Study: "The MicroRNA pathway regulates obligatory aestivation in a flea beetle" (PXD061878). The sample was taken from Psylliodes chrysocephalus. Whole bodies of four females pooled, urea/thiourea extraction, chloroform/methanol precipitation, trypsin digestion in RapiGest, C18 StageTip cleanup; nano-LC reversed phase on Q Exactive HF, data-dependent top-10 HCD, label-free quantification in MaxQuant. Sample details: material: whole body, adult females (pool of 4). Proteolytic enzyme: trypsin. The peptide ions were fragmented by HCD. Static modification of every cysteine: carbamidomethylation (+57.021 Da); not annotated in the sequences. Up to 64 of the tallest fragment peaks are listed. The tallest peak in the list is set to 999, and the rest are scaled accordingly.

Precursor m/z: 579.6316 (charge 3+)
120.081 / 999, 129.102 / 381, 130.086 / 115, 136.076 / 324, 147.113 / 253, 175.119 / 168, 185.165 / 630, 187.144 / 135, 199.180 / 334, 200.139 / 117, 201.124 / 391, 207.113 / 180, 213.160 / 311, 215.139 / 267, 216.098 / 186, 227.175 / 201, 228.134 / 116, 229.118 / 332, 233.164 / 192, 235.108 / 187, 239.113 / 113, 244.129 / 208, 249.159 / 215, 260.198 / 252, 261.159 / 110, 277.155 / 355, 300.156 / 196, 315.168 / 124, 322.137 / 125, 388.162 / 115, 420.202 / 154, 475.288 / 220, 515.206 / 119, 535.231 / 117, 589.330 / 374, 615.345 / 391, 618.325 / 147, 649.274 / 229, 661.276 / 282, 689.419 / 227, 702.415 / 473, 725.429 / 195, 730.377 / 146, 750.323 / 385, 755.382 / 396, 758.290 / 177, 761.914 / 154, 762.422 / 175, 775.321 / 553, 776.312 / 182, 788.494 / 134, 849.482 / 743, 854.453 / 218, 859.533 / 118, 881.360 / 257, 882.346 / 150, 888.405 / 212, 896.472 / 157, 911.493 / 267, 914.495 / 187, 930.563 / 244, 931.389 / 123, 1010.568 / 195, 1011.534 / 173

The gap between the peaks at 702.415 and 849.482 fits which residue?
Peak-to-peak difference 147.067; matches phenylalanine (F), residue mass 147.068.

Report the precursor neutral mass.
1735.873 Da, found by subtracting 1.00728 from the m/z and multiplying the difference by 3.

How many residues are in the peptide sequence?
It contains 15 residues.

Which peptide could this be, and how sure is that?
KDDSSQNIFLNTNLK
Match confidence: 99%

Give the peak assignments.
{"147.113": "y1", "260.198": "y2", "475.288": "y4", "589.330": "y5", "702.415": "y6", "849.482": "y7", "244.129": "b2", "661.276": "b6", "775.321": "b7", "388.162": "b7^2", "888.405": "b8", "129.102": "y1-H2O", "130.086": "y1-NH3", "515.206": "b5-H2O", "322.137": "b6-H2O^2", "758.290": "b7-NH3", "120.081": "immonium F"}

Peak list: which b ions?
b2, b6, b7 and b8.

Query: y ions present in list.
y1, y2, y4, y5, y6 and y7.

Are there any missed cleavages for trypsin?
The enzyme failed to cut after K1, giving a count of 1.

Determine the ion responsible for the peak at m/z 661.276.
The ion at m/z 661.276 is b6, corresponding to the first 6 residues (KDDSSQ), charge 1+.